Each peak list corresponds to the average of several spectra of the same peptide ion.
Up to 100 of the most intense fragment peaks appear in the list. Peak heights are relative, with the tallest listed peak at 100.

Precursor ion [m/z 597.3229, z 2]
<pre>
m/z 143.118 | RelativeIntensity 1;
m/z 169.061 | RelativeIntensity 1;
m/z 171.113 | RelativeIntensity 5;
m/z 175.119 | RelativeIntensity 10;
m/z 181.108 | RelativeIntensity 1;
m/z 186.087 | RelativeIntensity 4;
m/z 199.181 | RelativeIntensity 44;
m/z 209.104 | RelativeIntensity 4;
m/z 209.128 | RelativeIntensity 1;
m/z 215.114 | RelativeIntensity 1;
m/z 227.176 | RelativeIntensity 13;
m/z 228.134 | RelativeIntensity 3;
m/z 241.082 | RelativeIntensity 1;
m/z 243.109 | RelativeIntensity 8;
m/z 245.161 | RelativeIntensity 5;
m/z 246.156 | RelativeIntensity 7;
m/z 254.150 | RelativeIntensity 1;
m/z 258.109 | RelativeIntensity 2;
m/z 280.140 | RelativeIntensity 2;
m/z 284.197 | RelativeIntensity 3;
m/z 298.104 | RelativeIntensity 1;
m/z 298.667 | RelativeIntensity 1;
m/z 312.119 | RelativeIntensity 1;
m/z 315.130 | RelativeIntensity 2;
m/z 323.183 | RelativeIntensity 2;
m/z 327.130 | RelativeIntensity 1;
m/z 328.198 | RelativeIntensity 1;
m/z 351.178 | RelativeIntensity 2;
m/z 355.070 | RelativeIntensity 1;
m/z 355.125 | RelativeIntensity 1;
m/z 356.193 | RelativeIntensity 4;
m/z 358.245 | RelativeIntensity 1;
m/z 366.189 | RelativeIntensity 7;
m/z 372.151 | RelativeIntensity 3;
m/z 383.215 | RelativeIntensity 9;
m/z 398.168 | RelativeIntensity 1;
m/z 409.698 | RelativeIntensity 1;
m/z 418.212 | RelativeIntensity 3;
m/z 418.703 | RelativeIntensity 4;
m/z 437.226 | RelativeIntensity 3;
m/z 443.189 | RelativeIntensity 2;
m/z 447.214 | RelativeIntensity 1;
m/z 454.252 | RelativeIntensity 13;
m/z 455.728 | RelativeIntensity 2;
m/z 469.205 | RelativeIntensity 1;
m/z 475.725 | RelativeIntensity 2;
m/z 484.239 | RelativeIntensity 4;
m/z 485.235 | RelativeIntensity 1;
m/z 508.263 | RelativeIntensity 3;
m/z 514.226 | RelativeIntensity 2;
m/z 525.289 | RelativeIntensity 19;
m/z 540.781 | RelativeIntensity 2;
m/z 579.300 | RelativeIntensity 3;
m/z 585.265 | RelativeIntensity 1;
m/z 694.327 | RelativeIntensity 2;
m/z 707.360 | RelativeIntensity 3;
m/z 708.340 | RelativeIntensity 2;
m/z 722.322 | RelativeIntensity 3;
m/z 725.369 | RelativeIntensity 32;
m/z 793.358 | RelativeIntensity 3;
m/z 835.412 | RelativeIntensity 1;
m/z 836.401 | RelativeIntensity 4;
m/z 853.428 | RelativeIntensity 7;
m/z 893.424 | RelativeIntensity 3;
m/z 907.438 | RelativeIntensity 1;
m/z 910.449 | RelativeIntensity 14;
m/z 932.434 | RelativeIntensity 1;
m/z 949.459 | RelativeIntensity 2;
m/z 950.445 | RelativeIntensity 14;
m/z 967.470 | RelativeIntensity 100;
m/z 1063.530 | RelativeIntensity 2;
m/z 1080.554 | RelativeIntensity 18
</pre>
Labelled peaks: y1+ +R 175.12; y2+ +A 246.16; y3+ +H 383.22; y4+ +A 454.25; y5+ +A 525.29; y6++ +A 298.67; y7+ +E 725.37; y8+ +Q 853.43; y9+ +G 910.45; y9++ 455.73; y10+ +G 967.47; y10++ 484.24; y11+ +L 1080.55; y11++ 540.78; b2+ +IL 227.18; b3+ +G 284.20; y3-NH3+ 366.19; y4-NH3+ 437.23; y5-NH3+ 508.26; y6-NH3+ 579.30; y7-H2O+ 707.36; y7-NH3+ 708.34; y8-H2O+ 835.41; y8-NH3+ 836.40; y8-H2O++ 418.21; y8-NH3++ 418.70; y9-NH3+ 893.42; y9-NH3++ 447.21; y10-H2O+ 949.46; y10-NH3+ 950.45; y10-NH3++ 475.73; y11-NH3+ 1063.53; a2+ 199.18; int(LG-CO) 143.12; int(LG) 171.11; int(AH-CO) 181.11; int(GQ) 186.09; int(AH) 209.10; int(LGG) 228.13; int(GGQ) 243.11; int(QE) 258.11; int(AAH) 280.14; int(GQE) 315.13; int(AAAH) 351.18; int(LGGQ) 356.19; int(GGQE) 372.15
Possible identities: {"ILGGQEAAAHAR": "near certain"}
PTMs: none
Calculated monoisotopic mass: 1192.6313 Da
Intensity explained: 90%
Cleavages seen: 11 of 11

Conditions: This one is from Mus musculus. The technique used to fragment the peptides was HCD.